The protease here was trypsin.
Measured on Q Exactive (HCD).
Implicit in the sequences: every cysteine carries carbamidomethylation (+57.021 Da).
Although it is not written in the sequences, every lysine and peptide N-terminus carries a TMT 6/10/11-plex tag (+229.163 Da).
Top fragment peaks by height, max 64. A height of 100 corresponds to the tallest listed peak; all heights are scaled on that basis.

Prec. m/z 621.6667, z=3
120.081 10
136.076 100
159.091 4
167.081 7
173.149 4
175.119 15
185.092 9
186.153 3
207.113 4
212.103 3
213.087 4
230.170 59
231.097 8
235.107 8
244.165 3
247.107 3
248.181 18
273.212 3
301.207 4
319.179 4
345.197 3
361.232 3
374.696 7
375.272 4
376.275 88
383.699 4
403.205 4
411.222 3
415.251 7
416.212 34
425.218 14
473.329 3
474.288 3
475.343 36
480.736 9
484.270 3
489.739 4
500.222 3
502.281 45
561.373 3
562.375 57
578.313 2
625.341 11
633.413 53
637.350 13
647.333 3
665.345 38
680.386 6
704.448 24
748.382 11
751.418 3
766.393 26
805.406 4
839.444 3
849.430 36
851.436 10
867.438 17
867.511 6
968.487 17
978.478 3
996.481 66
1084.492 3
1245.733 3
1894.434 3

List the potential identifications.
ANSYTTEYAASVK
Certainty: 0.99

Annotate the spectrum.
[(376.28, "y1 +K"), (475.34, "y2 +V"), (562.38, "y3 +S"), (633.41, "y4 +A"), (704.45, "y5 +A"), (867.51, "y6 +Y"), (301.21, "b1 +A"), (415.25, "b2 +N"), (502.28, "b3 +S"), (665.35, "b4 +Y"), (766.39, "b5 +T"), (867.44, "b6 +T"), (996.48, "b7 +E"), (484.27, "b3-H2O"), (647.33, "b4-H2O"), (748.38, "b5-H2O"), (849.43, "b6-H2O"), (978.48, "b7-H2O"), (273.21, "a1"), (474.29, "a3"), (637.35, "a4"), (839.44, "a6"), (968.49, "a7"), (207.11, "int(YA-CO)"), (213.09, "int(TE-H2O)"), (231.10, "int(TE)"), (235.11, "int(YA)"), (136.08, "Imm-Y"), (230.17, "intact tag")]